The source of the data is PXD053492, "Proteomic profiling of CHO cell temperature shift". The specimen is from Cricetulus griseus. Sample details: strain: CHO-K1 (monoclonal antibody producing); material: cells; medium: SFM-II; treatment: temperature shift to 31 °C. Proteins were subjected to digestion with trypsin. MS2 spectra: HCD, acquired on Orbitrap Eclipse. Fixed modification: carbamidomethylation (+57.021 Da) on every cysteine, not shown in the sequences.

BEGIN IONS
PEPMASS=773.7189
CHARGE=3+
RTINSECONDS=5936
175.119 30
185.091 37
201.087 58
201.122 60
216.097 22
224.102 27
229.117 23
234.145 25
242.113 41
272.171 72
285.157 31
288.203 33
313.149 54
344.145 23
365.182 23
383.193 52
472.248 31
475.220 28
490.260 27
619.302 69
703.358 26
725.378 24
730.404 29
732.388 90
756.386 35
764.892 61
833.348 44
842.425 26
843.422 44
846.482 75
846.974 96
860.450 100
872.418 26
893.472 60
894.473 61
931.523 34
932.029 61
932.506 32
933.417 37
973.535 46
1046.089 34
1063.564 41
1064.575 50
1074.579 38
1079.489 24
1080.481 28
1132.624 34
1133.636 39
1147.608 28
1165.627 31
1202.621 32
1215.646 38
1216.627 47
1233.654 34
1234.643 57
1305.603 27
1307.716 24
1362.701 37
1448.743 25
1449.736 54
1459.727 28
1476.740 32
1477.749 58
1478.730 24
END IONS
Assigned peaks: y2 (234.145) | y4 (490.260) | y5 (619.302) | y6 (732.388) | y7 (860.450) | y8 (973.535) | y9 (1074.579) | y10 (1202.621) | b2 (201.087) | b13 (1459.727) | y4-H2O (472.248) | y7-H2O (842.425) | y7-NH3 (843.422) | b4-H2O (383.193)
Candidates, best first:
  EALSLAQM(+15.99)QEQTLQLEQQSK: 90%
Calculated mass: 2318.1424 Da; Precursor error: -3.2 ppm; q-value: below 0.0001; Order not shown by the fragments: E1-A2, L3-E10, S19-K20